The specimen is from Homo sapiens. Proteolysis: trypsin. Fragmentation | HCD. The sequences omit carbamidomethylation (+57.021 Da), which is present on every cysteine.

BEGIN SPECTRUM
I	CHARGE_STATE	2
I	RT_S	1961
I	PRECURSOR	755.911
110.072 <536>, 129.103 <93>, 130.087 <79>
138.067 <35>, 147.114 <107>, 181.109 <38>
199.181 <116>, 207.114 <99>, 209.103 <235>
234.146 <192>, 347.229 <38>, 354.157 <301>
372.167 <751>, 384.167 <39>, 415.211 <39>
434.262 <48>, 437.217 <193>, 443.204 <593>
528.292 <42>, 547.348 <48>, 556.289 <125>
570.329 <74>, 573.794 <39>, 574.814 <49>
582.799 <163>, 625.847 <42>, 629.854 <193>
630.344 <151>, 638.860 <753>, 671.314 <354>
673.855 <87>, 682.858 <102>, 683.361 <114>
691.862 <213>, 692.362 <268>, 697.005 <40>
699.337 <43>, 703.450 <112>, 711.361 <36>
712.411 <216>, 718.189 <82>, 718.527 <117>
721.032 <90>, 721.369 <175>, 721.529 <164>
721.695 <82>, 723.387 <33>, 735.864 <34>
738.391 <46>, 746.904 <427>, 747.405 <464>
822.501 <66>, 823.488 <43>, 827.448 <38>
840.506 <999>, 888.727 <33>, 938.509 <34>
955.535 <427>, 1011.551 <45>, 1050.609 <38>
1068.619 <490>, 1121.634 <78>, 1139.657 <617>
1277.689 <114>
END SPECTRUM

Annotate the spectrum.
- 147.11: y1 +K
- 234.15: y2 +S
- 347.23: y3 +I
- 434.26: y4 +S
- 547.35: y5 +L
- 703.45: y6 +R
- 840.51: y7 +H
- 955.54: y8 +D
- 1068.62: y9 +I
- 1139.66: y10 +A
- 570.33: y10++
- 638.86: y11++ +H
- 372.17: b3 +SFH
- 443.20: b4 +A
- 556.29: b5 +I
- 671.31: b6 +D
- 582.80: b10++
- 1277.69: b11 +I
- 682.86: b12++ +S
- 129.10: y1-H2O
- 130.09: y1-NH3
- 822.50: y7-H2O
- 823.49: y7-NH3
- 938.51: y8-NH3
- 1050.61: y9-H2O
- 1121.63: y10-H2O
- 629.85: y11-H2O++
- 354.16: b3-H2O
- 573.79: b10-H2O++
- 630.34: b11-H2O++
- 673.86: b12-H2O++
- 207.11: a2
- 415.21: a4
- 528.29: a5
- 746.90: parent-H2O++
- 747.41: parent-NH3++
- 181.11: internal HA-CO
- 209.10: internal HA
- 437.22: internal HAID
- 110.07: H immonium
- 683.36: b12++ isotope

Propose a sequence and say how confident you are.
SFHAIDHRLSISK
Reliability: secure

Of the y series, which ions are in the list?
y1, y2, y3, y4, y5, y6, y7, y8, y9, y10 and y11.

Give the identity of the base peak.
Peak at m/z 840.506, assigned y7: the last 7 residues (HRLSISK), charge 1+.

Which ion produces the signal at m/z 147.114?
At m/z 147.114: y1, corresponding to the last residue (K), charge 1+.